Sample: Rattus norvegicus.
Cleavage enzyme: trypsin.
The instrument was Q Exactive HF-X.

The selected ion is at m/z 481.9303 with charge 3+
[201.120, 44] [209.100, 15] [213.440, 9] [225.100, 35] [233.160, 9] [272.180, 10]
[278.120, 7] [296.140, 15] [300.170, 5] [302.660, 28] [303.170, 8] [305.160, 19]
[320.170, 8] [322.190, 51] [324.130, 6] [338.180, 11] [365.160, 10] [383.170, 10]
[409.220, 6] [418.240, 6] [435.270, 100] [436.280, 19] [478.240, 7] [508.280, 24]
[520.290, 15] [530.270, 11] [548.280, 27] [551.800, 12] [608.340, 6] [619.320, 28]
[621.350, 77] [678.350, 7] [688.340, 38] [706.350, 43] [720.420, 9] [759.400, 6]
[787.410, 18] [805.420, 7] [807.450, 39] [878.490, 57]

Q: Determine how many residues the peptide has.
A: 12 amino acid residues.

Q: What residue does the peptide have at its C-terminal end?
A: Arginine, symbol R.

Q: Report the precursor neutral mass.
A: (m/z − 1.00728) × 3 = 1442.769 Da.

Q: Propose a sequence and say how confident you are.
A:
* EVLSHASVWLFR | 99%

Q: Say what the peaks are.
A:
a2	201.120
int. SH	225.100
int. WL	300.170
y4-NH3^2+	302.660
y2-NH3	305.160
int. LSH-H2O	320.170
y2	322.190
int. LSH	338.180
int. SHAS	383.170
int. LSHA	409.220
y3-NH3	418.240
y3	435.270
y8^2+	508.280
b5-H2O	548.280
y9^2+	551.800
y10^2+	608.340
b6-H2O	619.320
y4	621.350
b7-H2O	706.350
y5	720.420
b8-H2O	805.420
y6	807.450
y7	878.490